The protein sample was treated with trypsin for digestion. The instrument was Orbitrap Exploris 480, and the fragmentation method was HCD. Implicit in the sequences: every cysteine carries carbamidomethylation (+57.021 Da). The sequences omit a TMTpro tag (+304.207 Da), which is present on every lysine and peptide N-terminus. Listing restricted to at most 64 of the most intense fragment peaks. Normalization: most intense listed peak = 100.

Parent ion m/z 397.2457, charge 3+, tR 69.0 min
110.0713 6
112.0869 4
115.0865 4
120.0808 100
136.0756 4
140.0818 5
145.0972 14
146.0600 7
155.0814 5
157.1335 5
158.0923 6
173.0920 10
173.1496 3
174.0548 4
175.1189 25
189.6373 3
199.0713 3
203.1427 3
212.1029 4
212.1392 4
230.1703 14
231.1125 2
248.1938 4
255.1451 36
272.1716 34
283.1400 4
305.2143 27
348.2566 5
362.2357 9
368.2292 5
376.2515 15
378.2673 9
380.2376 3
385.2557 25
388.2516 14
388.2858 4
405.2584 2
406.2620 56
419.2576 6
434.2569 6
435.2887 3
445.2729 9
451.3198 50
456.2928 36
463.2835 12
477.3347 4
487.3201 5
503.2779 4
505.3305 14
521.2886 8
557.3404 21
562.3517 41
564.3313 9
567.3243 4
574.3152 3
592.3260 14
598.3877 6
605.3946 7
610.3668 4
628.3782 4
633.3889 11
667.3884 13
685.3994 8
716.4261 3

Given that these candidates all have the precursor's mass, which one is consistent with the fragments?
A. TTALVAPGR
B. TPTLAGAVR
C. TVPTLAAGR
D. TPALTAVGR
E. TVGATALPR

Candidate E. Number of matched b and y ions: 2 for A, 2 for B, 4 for C, 2 for D and 11 for E.

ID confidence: high, 99%
Peak labels:
Imm-R-NH3 112.0869
internal-AT-CO 145.0972
internal-AT-H2O 155.0814
y1-NH3 158.0923
internal-AT 173.0920
y1 175.1189
y2-NH3 255.1451
y2 272.1716
whole tag 305.2143
y3-NH3 368.2292
a1 378.2673
y3 385.2557
b1 406.2620
y4 456.2928
a2 477.3347
b2-H2O 487.3201
b2 505.3305
y5 557.3404
b3 562.3517
a4 605.3946
y6-H2O 610.3668
y6 628.3782
b4 633.3889
y7-H2O 667.3884
y7 685.3994
b5-H2O 716.4261